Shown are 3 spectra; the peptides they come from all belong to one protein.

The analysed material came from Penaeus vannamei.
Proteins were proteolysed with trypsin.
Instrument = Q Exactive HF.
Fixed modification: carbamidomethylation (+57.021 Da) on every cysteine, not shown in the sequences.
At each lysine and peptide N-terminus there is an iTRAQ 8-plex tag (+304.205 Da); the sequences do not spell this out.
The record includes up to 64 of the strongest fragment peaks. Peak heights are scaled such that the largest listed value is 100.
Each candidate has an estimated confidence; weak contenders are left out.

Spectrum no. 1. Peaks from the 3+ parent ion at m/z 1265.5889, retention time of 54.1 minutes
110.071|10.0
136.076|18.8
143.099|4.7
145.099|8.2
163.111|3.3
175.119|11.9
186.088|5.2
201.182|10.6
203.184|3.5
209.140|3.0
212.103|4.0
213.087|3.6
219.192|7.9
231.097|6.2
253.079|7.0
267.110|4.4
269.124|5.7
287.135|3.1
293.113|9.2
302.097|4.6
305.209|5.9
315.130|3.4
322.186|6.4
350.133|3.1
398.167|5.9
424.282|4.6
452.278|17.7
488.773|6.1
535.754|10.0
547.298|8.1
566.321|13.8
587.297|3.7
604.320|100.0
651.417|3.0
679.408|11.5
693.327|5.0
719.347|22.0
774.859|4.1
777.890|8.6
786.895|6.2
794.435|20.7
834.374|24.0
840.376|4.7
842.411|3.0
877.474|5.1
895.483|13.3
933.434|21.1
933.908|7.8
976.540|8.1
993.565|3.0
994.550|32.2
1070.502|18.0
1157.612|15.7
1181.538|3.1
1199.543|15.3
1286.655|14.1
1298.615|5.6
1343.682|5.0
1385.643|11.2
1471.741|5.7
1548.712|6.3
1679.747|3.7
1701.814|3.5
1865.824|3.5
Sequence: FNLDTVYEGQTEIDGEMYSVEHVDDGPGAFR - firm
Annotation: {"H immonium": 110.07, "Y immonium": 136.08, "y1": 175.12, "int GQ": 186.09, "int GPG": 212.10, "int TE-H2O": 213.09, "int TE": 231.10, "int EH": 267.11, "int GQT-H2O": 269.12, "int GQT": 287.14, "int YE": 293.11, "int DGE": 302.10, "int EGQ": 315.13, "y2": 322.19, "int YEG": 350.13, "a1": 424.28, "b1": 452.28, "y10++": 535.75, "y5": 547.30, "b2": 566.32, "y6-NH3": 587.30, "y6": 604.32, "a3": 651.42, "b3": 679.41, "y13++": 693.33, "y7": 719.35, "y14++": 774.86, "b4": 794.44, "y8": 834.37, "y15++": 840.38, "b5-H2O": 877.47, "b5": 895.48, "y9": 933.43, "b6-H2O": 976.54, "b6": 994.55, "y10": 1070.50, "b7": 1157.61, "y11-H2O": 1181.54, "y11": 1199.54, "b8": 1286.66, "y12": 1298.62, "b9": 1343.68, "y13": 1385.64, "b10": 1471.74, "y14": 1548.71, "y15": 1679.75, "b12": 1701.81, "y17": 1865.82}

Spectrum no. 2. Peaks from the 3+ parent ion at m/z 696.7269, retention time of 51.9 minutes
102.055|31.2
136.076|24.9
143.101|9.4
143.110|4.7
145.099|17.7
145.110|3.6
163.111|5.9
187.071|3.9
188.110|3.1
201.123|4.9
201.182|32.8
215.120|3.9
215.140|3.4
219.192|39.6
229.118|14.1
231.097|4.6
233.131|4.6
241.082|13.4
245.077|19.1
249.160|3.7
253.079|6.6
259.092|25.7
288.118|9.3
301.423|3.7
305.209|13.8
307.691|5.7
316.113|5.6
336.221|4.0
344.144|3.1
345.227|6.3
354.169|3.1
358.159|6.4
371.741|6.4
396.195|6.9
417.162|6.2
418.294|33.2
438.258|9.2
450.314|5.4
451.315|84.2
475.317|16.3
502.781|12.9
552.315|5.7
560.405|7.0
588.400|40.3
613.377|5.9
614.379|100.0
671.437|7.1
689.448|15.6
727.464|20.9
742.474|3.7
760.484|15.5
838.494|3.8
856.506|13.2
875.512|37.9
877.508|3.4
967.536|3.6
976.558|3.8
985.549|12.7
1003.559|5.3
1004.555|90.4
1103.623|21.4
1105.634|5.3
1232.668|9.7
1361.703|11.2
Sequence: LGITADEVEELYK - firm
Annotation: {"E immonium": 102.06, "Y immonium": 136.08, "int AD": 187.07, "int EV-CO": 201.12, "int IT": 215.14, "int EV": 229.12, "int EE-CO": 231.10, "int EE-H2O": 241.08, "int DE": 245.08, "int EE": 259.09, "int TAD": 288.12, "y2++": 307.69, "int ADE": 316.11, "int DEV": 344.14, "int EVE": 358.16, "int TADE": 417.16, "b1": 418.29, "y1": 451.32, "b2": 475.32, "a3": 560.41, "b3": 588.40, "y2": 614.38, "b4-H2O": 671.44, "b4": 689.45, "y3": 727.46, "b5-H2O": 742.47, "b5": 760.48, "y4-H2O": 838.49, "y4": 856.51, "b6": 875.51, "y5-H2O": 967.54, "a7": 976.56, "y5": 985.55, "b7": 1004.56, "b8": 1103.62, "b9": 1232.67, "b10": 1361.70}

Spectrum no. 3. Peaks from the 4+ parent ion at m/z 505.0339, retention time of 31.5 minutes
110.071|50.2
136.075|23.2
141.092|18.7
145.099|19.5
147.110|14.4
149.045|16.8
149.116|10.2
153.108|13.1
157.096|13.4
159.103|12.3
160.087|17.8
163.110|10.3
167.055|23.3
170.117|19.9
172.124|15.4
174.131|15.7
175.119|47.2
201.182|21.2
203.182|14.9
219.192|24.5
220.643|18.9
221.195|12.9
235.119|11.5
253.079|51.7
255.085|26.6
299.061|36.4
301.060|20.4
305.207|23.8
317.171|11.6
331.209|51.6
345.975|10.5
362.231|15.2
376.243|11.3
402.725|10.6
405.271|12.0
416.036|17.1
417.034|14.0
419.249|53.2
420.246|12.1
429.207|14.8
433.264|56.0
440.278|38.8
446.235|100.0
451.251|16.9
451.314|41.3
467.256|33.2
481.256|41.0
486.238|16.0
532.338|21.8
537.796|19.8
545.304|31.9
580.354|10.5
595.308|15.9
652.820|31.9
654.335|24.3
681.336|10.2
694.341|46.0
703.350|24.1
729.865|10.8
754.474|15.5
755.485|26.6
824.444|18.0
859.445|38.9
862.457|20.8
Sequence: GAVDGGIEIPHSEK - firm
Annotation: {"H immonium": 110.07, "cleaved tag": 305.21, "b1": 362.23, "y4++": 402.73, "a2": 405.27, "b2": 433.26, "y5++": 451.25, "y1": 451.31, "b3": 532.34, "y2": 580.35}

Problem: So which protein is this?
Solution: Large ribosomal subunit protein uL18 (C7M84_023450, A0A3R7MQM8).

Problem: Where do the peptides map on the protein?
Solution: FNLDTVYEGQTEIDGEMYSVEHVDDGPGAFR (113-143), GAVDGGIEIPHSEK (165-178), LGITADEVEELYK (229-241).

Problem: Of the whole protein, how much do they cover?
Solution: 58 of its 303 residues (19%).